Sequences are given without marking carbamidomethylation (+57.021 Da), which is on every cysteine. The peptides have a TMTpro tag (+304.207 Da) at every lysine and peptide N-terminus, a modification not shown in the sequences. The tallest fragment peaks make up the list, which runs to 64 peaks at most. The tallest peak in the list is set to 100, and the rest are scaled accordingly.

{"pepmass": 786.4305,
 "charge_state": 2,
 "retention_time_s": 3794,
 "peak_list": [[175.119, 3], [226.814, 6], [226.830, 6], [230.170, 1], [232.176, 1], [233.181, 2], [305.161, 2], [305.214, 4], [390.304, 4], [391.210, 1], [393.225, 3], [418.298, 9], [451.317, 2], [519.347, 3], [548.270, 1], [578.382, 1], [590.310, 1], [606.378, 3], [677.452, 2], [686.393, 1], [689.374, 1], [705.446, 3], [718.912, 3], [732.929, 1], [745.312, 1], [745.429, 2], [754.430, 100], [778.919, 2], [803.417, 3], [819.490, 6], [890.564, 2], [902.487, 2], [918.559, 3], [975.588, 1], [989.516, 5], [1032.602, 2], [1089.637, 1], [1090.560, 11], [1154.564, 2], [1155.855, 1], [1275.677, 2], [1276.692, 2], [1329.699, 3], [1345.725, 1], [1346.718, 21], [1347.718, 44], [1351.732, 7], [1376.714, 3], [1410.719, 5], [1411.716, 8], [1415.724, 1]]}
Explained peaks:
* 175.12 = y1
* 393.23 = y3
* 1154.56 = y11
* 418.30 = b1
* 519.35 = b2
* 606.38 = b3
* 705.45 = b4
* 819.49 = b5
* 918.56 = b6
* 975.59 = b7
* 1032.60 = b8
* 305.16 = y2-NH3
* 689.37 = y7-CH4SO
* 803.42 = y8-CH4SO
* 902.49 = y9-CH4SO
* 989.52 = y10-CH4SO
* 1090.56 = y11-CH4SO
* 390.30 = a1
* 578.38 = a3
* 677.45 = a4
* 890.56 = a6
* 754.43 = parent-CH4SO(2+)
* 305.21 = tag ion
Top candidate: ITSVNVGGM(ox)AFR (0.90)
Modified residues: oxidation on M9
Share of listed intensity explained: 57%
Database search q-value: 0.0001

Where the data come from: Peptides were generated by digestion with trypsin. The spectra were recorded on Orbitrap Fusion Lumos.